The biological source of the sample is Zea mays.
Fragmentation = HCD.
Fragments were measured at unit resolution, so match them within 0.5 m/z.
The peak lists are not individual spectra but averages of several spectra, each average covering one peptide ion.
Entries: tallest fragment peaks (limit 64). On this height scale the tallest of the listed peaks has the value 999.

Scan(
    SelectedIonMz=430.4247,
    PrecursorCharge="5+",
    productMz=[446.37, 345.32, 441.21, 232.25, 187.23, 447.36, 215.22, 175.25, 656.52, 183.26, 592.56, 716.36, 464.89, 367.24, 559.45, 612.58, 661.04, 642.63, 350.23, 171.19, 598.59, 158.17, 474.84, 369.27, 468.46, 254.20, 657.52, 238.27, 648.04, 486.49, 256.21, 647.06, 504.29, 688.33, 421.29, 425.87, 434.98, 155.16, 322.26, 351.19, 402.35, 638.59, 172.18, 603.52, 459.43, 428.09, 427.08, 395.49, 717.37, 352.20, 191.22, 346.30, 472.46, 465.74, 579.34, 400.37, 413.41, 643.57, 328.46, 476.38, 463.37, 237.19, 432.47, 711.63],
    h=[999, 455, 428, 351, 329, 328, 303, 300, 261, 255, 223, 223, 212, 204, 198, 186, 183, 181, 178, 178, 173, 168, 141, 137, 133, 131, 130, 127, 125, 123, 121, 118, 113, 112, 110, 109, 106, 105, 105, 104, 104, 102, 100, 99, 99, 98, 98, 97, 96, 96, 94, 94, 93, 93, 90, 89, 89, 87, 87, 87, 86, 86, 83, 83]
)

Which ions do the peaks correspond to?
m/z 158.17: y1-NH3
m/z 171.19: a2
m/z 175.25: y1
m/z 215.22: y2-NH3
m/z 232.25: y2
m/z 256.21: b3
m/z 345.32: y3
m/z 446.37: y4
m/z 447.36: y4 13C
m/z 468.46: b10²⁺
m/z 559.45: y5
m/z 656.52: y6
m/z 657.52: y6 13C
m/z 711.63: b14²⁺

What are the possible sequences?
1. TPGTLVHGGDHPDHAPITIGR	very strong, 98%

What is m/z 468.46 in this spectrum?
The ion at m/z 468.46 is b10²⁺, corresponding to the first 10 residues (TPGTLVHGGD), charge 2+.

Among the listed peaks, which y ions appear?
y1, y2, y3, y4, y5 and y6.